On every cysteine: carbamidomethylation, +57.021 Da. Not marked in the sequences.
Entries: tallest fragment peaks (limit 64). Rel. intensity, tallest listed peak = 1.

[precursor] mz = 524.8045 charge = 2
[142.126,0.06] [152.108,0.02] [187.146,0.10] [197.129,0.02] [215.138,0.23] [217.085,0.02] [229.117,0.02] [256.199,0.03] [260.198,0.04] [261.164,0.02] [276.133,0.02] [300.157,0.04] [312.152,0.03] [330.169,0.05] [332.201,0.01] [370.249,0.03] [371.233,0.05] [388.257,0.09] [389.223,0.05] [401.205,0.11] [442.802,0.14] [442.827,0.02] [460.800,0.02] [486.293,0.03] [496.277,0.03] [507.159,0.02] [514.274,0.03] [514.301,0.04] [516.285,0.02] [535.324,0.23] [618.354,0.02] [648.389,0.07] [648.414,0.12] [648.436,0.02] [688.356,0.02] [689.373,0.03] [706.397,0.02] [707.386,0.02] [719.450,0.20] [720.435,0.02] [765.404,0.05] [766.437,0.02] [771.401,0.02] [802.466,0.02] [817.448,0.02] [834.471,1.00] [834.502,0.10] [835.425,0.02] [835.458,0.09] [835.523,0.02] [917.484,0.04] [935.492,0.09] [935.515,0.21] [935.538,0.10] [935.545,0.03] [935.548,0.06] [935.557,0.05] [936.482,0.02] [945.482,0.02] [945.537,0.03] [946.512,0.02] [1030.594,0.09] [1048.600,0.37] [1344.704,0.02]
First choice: LTDALFQLK, probability 99%
PTMs: none | Theoretical neutral mass: 1047.5964 Da | Mass error: -1.9 ppm | Share of listed intensity explained: 59% | Cleavages seen: 7 of 8 | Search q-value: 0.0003 | From protein: Charged multivesicular body protein 1 (D915_004595, A0A4E0RBD7) | Residues: 9-17 | Observed mass: 1047.594 Da | Residues whose order the peaks leave open: L8-K9
Assigned peaks: 187.146: a_2+, 197.129: b_2-H2O+, 215.138: b_2+, 217.085: internal TD, 260.198: y_2+, 276.133: internal FQ, 300.157: internal DAL, 312.152: b_3-H2O+, 330.169: b_3+, 332.201: internal ALF, 370.249: y_3-H2O+, 371.233: y_3-NH3+, 388.257: y_3+, 389.223: internal LFQ, 401.205: b_4+, 496.277: b_5-H2O+, 516.285: precursor-NH3++, 535.324: y_4+, 648.414: y_5+, 719.450: y_6+, 771.401: b_7-H2O+, 817.448: y_7-NH3+, 834.471: y_7+, 935.515: y_8+

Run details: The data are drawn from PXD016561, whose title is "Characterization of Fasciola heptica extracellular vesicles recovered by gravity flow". The biological material was derived from Fasciola hepatica. Conditions of this sample: material: extracellular vesicles from excretory-secretory products; time: adult stage, 5 h culture; extract: gravity flow dialysis isolation. The proteins were cleaved with trypsin.